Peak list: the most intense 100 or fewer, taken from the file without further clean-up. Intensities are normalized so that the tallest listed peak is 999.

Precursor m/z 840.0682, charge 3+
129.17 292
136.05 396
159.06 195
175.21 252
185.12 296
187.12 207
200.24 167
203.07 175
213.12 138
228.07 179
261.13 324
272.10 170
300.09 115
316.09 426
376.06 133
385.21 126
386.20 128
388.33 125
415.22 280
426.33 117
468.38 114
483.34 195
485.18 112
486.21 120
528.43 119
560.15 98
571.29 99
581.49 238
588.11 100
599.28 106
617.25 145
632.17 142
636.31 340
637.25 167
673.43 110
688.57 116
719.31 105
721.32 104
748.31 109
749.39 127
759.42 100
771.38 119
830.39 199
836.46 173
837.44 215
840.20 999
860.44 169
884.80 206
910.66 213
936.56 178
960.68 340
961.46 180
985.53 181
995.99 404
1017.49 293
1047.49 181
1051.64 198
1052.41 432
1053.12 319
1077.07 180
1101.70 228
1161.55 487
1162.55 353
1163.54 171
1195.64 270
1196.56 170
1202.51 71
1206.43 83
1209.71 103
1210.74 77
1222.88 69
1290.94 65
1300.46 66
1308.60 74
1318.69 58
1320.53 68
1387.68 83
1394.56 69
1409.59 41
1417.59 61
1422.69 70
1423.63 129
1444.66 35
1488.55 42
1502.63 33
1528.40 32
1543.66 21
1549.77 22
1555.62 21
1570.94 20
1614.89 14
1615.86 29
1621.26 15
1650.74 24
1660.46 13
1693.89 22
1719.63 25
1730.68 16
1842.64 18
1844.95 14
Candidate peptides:
#1 SDIVIAVTYN[+0.9840]RDGSYDMQIDNK - 0.90
Calculated monoisotopic mass: 2517.1693 Da; Precursor error: +5.3 ppm; Explained intensity: 31%; Backbone bonds with an ion: 12 of 21; Species: Mus musculus; Precursor neutral mass: 2517.183 Da; Residues whose order the peaks leave open: S1-D2, Y9-N10, R11-D16, Q18-I19, N21-K22
Peak assignments: 129.17 y(1)-H2O, 136.05 imm Y, 175.21 a(2), 203.07 b(2), 261.13 y(2), 316.09 b(3), 376.06 y(3), 415.22 b(4), 528.43 b(5), 571.29 a(6), 599.28 b(6), 617.25 y(5), 721.32 y(12)++, 748.31 y(6), 771.38 a(8), 860.44 y(14)++, 910.66 y(15)++, 960.68 y(16)++, 995.99 y(17)++, 1052.41 y(18)++, 1387.68 b(13)-H2O, 1423.63 y(12)-H2O, 1719.63 y(14)

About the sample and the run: The proteins were cleaved with trypsin. Note that the data were acquired on Orbitrap Fusion with HCD fragmentation. MS2 resolution: low (0.5 m/z tolerance).